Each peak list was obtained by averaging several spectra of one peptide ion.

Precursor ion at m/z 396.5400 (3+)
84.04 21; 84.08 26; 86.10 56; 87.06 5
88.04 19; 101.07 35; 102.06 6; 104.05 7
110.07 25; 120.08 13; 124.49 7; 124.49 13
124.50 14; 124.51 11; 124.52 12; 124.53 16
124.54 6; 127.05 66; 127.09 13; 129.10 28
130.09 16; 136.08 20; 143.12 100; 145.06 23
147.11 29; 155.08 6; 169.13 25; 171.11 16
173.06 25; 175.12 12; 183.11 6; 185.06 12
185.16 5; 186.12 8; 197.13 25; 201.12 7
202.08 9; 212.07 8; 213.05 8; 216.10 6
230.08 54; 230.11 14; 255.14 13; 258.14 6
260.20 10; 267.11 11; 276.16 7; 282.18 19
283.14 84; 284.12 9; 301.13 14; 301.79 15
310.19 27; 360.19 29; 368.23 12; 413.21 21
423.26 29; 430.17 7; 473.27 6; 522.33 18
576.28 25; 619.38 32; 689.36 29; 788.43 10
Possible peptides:
  AVDNVLYHEK	firm
PTMs: none | Chemical formula: C53H82N14O17 | Calculated monoisotopic mass: 1186.5982 Da | Matched intensity: 37% | Bond coverage: 7 of 9 | Taxon: Escherichia coli | Order not shown by the fragments: A1-V2, D3-N4
Marked peaks: {"143.12": "a2", "86.10": "L/I immonium", "689.36": "y5", "147.11": "y1", "129.10": "y1-H2O", "84.08": "K-NH3 immonium", "110.07": "H immonium", "576.28": "y4", "413.21": "y3", "84.04": "E-H2O immonium", "136.08": "Y immonium", "88.04": "D immonium", "171.11": "b2", "130.09": "y1-NH3", "788.43": "y6", "276.16": "y2", "430.17": "internal YHE", "102.06": "E immonium", "258.14": "a3", "87.06": "N immonium"}

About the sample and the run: Species of origin: Escherichia coli. MS2 fragmentation method: HCD.